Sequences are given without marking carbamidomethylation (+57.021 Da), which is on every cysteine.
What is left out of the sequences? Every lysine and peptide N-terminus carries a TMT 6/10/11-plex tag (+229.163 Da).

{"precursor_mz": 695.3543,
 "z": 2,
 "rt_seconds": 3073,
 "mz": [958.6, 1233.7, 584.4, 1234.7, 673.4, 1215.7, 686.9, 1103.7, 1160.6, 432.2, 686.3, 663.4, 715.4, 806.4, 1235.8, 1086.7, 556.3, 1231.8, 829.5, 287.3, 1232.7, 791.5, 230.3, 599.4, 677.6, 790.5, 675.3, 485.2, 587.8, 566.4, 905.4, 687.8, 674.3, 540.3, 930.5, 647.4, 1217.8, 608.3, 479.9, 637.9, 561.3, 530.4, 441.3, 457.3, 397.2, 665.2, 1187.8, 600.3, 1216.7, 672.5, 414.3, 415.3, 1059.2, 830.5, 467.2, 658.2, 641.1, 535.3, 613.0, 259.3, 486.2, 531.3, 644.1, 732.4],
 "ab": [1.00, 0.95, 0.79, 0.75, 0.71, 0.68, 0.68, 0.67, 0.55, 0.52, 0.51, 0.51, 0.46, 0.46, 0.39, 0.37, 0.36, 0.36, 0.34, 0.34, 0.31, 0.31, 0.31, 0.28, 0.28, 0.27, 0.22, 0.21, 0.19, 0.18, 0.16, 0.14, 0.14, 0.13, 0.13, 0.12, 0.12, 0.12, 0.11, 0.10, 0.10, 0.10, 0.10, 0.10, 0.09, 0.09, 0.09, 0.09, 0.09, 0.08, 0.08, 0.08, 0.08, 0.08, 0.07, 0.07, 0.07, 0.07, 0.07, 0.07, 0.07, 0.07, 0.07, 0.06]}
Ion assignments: y3 +QER 432.2, y4 +E 561.3, y5 +N 675.3, y6 +M 806.4, y7 +V 905.4, y9 +PT 1103.7, b1 +G 287.3, b3 +PT 485.2, b4 +V 584.4, b5 +M 715.4, b6 +N 829.5, b7 +E 958.6, b8 +Q 1086.7, b9 +E 1215.7, y3-H2O 414.3, y5-NH3 658.2, b3-H2O 467.2, b4-H2O 566.4, a1 259.3, a3 457.3, precursor-H2O^2 686.3, b3 13C 486.2, b6 13C 830.5, b9 13C 1216.7
ID: GPTVMNEQER - 99%
Mods: only the fixed ones
Precursor mass error: +1.4 ppm
Explained intensity: 45%
Bond coverage: 8 of 9
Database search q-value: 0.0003
Protein: ethanolamine-phosphate cytidylyltransferase (PAPYR_1898, A0ABQ8URJ4)
Position in protein: 56-65
Protein's organism: Paratrimastix pyriformis
Neutral mass: 1388.694 Da
Stretches of unproven order: P2-T3

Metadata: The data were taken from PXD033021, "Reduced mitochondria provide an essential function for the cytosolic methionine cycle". The sample under study is from Paratrimastix pyriformis. Sample conditions: material: cells; tmt channels: differential centrifugation subcellular fractions (LOPIT). Enzyme used for proteolysis: trypsin. Data were collected with CID fragmentation on Orbitrap Fusion. Fragment masses are of low resolution, good to about 0.5 m/z.